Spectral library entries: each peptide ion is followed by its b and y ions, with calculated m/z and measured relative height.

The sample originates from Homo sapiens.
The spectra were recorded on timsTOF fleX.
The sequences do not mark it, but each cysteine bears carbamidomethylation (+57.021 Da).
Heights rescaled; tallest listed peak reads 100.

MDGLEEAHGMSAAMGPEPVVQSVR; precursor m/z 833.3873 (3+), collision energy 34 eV
  {675.2654, 100} b6
  {714.3692, 48} y14++
  {784.4676, 29} y7
  {876.9296, 11} y17++
  {913.5101, 82} y8
  {955.9077, 55} b19++
  {976.9695, 52} y19++
  {1010.5629, 87} y9
  {1067.5844, 31} y10
  {1126.5436, 67} y22++
  {1198.6249, 41} y11

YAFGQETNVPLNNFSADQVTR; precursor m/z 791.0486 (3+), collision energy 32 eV
  {902.9448, 40} y16++
  {911.3894, 16} b8
  {923.4581, 6} y8
  {966.9741, 15} y17++
  {995.4849, 34} y18++
  {1010.4578, 100} b9
  {1037.5011, 41} y9
  {1069.0190, 21} y19++
  {1107.5105, 24} b10
  {1151.5439, 16} y10
  {1220.5946, 15} b11

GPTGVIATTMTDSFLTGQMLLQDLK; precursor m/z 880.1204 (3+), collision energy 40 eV
  {855.4426, 44} y15++
  {860.4910, 78} y7
  {929.4761, 98} b10
  {988.5496, 89} y8
  {1022.0105, 100} y18++
  {1030.5238, 76} b11
  {1045.5710, 57} y9
  {1145.5507, 28} b12
  {1146.6188, 43} y10
  {1242.6399, 19} y23++

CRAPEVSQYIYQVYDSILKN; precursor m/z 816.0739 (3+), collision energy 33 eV
  {614.2715, 78} b5
  {684.3243, 100} b11++
  {800.3719, 57} b7
  {852.4462, 75} y7
  {928.4305, 17} b8
  {936.9329, 70} b15++
  {951.5146, 20} y8
  {980.4489, 78} b16++
  {1036.9910, 17} b17++
  {1079.5731, 84} y9
  {1091.4939, 49} b9
  {1093.5330, 71} b18++
  {1204.5779, 93} b10
  {1242.6365, 72} y10

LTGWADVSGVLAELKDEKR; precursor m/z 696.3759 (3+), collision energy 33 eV
  {908.4836, 88} y16++
  {917.5051, 23} y7
  {936.9943, 42} y17++
  {987.5182, 91} y18++
  {988.5422, 100} y8
  {1101.6262, 82} y9

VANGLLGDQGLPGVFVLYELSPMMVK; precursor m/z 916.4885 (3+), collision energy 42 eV
  {805.4310, 11} y7
  {855.4539, 48} y15++
  {868.4523, 60} b9
  {911.9959, 34} y16++
  {925.4738, 45} b10
  {934.4736, 100} y8
  {940.5067, 32} y17++
  {1038.5579, 89} b11
  {1097.5370, 32} y9
  {1210.6210, 73} y10
  {1291.7004, 12} b14

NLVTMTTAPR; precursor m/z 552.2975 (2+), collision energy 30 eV
  {777.3923, 21} y7
  {832.4233, 61} b8
  {876.4608, 81} y8
  {929.4761, 61} b9
  {989.5448, 100} y9

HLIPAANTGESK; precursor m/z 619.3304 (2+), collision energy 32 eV
  {777.3737, 17} y8
  {874.4265, 29} y9
  {987.5106, 100} y10
  {1004.5160, 46} b10
  {1091.5480, 8} b11
  {1100.5946, 49} y11

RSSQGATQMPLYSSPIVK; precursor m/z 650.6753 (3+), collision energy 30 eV
  {344.6723, 11} b7++
  {793.4454, 6} y7
  {906.5295, 7} y8
  {947.4363, 2} b9
  {1003.5823, 100} y9
  {1134.6228, 5} y10
  {1157.5731, 5} b11